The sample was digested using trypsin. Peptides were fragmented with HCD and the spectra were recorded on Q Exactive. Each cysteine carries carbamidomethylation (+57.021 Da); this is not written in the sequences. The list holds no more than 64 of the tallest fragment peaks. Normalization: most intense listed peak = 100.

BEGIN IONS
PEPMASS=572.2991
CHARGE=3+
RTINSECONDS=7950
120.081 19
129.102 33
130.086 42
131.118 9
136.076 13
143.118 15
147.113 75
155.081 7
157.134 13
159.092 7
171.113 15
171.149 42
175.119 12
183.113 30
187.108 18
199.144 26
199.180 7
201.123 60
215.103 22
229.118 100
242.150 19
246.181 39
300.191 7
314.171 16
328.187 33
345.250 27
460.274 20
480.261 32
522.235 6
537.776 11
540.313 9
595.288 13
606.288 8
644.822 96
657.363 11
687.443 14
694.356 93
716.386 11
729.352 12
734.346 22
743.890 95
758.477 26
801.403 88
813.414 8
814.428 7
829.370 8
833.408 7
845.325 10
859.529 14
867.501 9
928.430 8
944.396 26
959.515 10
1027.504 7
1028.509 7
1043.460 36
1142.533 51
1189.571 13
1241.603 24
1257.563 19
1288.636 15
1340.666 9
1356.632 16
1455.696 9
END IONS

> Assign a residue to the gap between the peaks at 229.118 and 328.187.
A difference of 99.069 is observed; it matches valine (V), residue mass 99.068.

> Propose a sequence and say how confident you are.
IDVVVDDERVDDVVK
Estimated confidence: 0.99

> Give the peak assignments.
ion	m/z
b2	229.118
y11 2+	644.822
y13 2+	743.890
y12 2+	694.356
y14 2+	801.403
y1	147.113
a2	201.123
y1-NH3	130.086
VV-CO internal	171.149
y2	246.181
y1-H2O	129.102
b3	328.187
y8 2+	480.261
y3	345.250
VV internal	199.144
DV internal	215.103
y4	460.274
DV-CO internal	187.108
DVV internal	314.171
y11	1288.636
y10 2+	595.288
y10	1189.571
y9 2+	537.776
y8	959.515
a3	300.191

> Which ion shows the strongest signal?
That peak, m/z 229.118, is b2: the first 2 residues (ID), charge 1+.

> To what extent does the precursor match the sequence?
Theoretical m/z 572.3001; mass error -1.8 ppm.